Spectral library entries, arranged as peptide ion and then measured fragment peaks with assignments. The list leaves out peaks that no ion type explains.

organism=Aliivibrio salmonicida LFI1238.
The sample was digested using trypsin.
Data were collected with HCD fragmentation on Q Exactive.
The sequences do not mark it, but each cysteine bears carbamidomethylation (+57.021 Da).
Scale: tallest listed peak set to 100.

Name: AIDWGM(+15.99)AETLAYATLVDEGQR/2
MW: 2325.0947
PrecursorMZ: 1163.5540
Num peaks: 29
175.119 38 y1
185.128 26 b2
197.128 15 TL-18 internal
201.123 15 ID-28 internal
205.064 12 GM(+15.99) internal
215.139 14 TL internal
219.080 13 M(+15.99)A internal
229.118 16 ID internal
274.119 17 DW-28 internal
300.155 34 b3
302.114 14 DW internal
359.136 20 DWG internal
360.199 51 y3
489.241 93 y4
506.168 13 DWGM(+15.99) internal
543.256 12 b5
604.268 57 y5
703.337 39 y6
816.421 29 y7
917.469 48 y8
988.505 71 y9
1151.569 88 y10
1222.607 100 y11
1335.691 47 y12
1436.739 61 y13
1565.781 35 y14
1636.817 30 y15
1637.822 34 y15 iso1
1776.880 18 y17-64
Assignment confidence: confident, 99%

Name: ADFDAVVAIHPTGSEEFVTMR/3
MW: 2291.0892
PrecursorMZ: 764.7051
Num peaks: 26
159.076 11 a2
171.113 10 AV internal
175.119 11 y1
187.071 21 b2
235.108 18 DF-28 internal
235.119 19 HP internal
251.150 9 IH internal
263.102 33 DF internal
270.181 15 AVV internal
286.140 11 DAV internal
322.187 12 AIH internal
334.140 20 b3
341.218 9 AVVA internal
378.129 11 DFD internal
421.256 13 VAIH internal
449.167 13 b4
520.204 9 b5
627.295 7 y11^2
686.819 13 y12-18^2
695.824 10 y12^2
696.326 11 y12^2 iso1
837.419 11 y15^2
1055.482 9 y9
1156.530 12 y10
1253.583 100 y11
1390.643 18 y12
Assignment confidence: confident, 99%

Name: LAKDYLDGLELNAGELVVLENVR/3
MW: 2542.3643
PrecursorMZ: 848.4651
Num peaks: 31
175.119 19 y1
185.165 10 LV-28 internal
186.087 9 NA internal
187.071 6 GE internal
200.139 6 AK internal
213.160 9 LV internal
215.139 10 LE-28 internal
228.134 9 LN internal
243.134 13 LE internal
274.187 6 y2
286.139 7 LDG internal
300.155 14 GLE internal
339.166 10 ELN-18 internal
357.177 7 ELN internal
388.230 23 y3
428.251 9 b4
517.273 35 y4
591.314 7 b5
630.357 57 y5
704.398 8 b6
729.425 100 y6
819.427 9 b7
828.493 72 y7
876.446 10 b8
941.578 38 y8
989.531 10 b9
1070.621 12 y9
1118.573 16 b10
1127.642 45 y10
1198.682 15 y11
1312.723 14 y12
Assignment confidence: confident, 99%